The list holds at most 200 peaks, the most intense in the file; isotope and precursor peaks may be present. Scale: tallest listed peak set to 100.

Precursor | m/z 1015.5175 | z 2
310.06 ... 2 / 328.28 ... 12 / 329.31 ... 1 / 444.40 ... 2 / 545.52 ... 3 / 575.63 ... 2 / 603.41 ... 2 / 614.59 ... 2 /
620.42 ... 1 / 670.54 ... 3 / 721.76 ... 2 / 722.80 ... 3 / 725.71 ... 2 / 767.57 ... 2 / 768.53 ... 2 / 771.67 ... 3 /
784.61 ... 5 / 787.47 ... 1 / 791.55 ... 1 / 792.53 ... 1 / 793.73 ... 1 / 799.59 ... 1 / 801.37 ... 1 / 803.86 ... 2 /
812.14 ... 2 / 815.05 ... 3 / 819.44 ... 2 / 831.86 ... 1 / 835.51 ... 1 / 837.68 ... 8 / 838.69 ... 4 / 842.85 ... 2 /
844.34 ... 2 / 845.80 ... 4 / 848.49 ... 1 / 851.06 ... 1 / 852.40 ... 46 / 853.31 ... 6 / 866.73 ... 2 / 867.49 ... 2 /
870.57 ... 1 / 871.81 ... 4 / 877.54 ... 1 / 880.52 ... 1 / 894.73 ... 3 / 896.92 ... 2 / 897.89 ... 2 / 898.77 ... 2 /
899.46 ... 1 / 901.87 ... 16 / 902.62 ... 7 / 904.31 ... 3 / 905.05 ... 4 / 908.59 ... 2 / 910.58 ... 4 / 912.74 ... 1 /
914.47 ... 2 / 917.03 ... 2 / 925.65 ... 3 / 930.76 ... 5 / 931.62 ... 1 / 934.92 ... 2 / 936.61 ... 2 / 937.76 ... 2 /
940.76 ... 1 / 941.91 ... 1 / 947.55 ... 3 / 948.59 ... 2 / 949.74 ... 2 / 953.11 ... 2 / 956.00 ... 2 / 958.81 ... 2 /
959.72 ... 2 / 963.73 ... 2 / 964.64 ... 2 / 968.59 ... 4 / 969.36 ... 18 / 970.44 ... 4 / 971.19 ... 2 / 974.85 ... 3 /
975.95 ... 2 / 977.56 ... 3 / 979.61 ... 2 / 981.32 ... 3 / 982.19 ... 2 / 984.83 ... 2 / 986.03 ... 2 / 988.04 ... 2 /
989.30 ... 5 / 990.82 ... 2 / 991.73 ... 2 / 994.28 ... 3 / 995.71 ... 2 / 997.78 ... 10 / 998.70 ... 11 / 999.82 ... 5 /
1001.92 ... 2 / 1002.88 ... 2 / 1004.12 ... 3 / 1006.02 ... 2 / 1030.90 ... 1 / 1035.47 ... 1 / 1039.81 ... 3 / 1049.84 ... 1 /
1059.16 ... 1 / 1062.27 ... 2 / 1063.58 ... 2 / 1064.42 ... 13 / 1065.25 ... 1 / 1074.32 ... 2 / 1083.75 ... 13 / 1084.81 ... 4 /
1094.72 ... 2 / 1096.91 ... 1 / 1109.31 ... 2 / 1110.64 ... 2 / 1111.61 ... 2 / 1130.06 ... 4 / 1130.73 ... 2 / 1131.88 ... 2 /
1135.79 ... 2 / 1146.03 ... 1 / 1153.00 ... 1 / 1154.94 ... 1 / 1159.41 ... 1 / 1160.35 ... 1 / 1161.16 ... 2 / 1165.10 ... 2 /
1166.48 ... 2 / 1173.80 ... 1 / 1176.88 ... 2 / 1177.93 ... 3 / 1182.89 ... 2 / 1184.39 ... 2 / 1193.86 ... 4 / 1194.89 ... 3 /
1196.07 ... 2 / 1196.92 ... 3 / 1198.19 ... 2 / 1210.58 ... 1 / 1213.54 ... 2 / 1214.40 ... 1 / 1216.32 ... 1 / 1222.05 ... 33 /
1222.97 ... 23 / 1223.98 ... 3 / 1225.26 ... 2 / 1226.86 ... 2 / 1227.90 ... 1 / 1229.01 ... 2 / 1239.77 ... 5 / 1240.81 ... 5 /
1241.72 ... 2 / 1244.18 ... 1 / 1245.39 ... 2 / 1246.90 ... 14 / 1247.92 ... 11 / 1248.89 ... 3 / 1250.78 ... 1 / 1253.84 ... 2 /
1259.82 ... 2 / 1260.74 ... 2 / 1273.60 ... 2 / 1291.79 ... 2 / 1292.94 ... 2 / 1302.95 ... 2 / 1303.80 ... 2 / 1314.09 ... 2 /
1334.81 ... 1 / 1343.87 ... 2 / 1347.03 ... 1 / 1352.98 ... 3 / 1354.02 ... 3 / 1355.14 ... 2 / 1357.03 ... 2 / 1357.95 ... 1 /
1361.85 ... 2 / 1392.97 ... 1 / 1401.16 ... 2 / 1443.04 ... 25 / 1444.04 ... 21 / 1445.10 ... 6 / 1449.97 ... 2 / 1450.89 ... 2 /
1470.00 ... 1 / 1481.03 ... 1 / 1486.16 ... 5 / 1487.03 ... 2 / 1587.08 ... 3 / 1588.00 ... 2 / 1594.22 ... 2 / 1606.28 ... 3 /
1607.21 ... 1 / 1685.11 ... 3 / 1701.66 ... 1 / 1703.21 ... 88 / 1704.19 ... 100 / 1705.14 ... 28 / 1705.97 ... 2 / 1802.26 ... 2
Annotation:
  545.52 y5
  837.68 y7 +YE
  936.61 y8 +V
  1083.75 y9 +F
  1246.90 y10 +Y
  1443.04 y12 +PV
  1703.21 y14 +PY
  852.40 y14^2
  901.87 y15^2 +V
  328.28 b3 +NNV
  784.61 b7
  947.55 b8 +Y
  1193.86 b10 +FV
  1357.03 b11 +Y
  1587.08 b13 +ET
  1685.11 y14-H2O
  767.57 b7-NH3
  930.76 b8-NH3
  1176.88 b10-NH3
  838.69 y7 M+1
  931.62 b8-NH3 M+1
  937.76 y8 M+1
  948.59 b8 M+1
  1084.81 y9 M+1
  1194.89 b10 M+1
  1247.92 y10 M+1
  1357.95 b11 M+1
  1444.04 y12 M+1
  1704.19 y14 M+1
Putative IDs:
#1 NNVPYPVYFVYETPSLK (prob. 99%)
Formula: C98H140N20O27
Calculated mass: 2029.0197 Da
Mass error: +0.4 ppm
Neutral mass: 2029.020 Da

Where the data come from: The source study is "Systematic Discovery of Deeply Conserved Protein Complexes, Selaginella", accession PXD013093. Source organism: Selaginella moellendorffii. Sample details: run type: fraction series; material: green tissue; extract: native protein extract, size exclusion chromatography; fraction: SEC fraction 06. The protease here was trypsin. Instrument = Orbitrap Fusion Lumos. Fragment masses are of low resolution, good to about 0.5 m/z.